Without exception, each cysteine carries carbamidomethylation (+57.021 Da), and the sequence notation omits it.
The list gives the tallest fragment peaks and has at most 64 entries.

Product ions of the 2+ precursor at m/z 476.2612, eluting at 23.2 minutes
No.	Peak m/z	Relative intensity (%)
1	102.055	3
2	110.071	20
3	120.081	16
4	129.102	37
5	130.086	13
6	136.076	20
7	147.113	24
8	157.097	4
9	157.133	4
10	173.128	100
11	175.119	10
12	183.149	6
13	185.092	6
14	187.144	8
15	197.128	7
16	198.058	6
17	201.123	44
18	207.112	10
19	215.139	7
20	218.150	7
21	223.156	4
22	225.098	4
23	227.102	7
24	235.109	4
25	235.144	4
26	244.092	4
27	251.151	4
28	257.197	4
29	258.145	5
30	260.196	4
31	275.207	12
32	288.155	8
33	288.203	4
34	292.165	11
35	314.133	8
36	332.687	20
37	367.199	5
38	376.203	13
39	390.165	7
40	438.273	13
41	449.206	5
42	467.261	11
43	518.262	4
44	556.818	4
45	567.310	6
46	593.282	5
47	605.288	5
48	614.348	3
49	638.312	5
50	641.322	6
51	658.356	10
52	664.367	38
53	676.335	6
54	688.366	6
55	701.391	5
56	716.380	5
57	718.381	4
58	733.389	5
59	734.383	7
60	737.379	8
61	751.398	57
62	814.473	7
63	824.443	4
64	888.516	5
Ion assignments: y1 at 147.113, y2 at 275.207, y3 at 438.273, y4 at 567.310, y5 at 664.367, y5(2+) at 332.687, y6 at 751.398, y6(2+) at 376.203, b2 at 201.123, b3 at 288.155, y1-18 at 129.102, y1-17 at 130.086, y2-18 at 257.197, y6-18 at 733.389, b4-18 at 367.199, a2 at 173.128, internal SP-28 at 157.097, internal SP at 185.092, internal PE at 227.102, internal YK at 292.165, internal SPE at 314.133, internal PEY at 390.165, internal PEYK at 518.262, E immonium at 102.055, Y immonium at 136.076
Top candidate: SLSPEYKK (almost certain)
Chemical formula: C43H70N10O14
Precursor error: +0.6 ppm
Share of listed intensity explained: 65%
Bond coverage: 6 of 7
Measured neutral mass: 950.508 Da

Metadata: The sample: run type: standard. Ions fragmented via HCD. Material: synthetic peptides.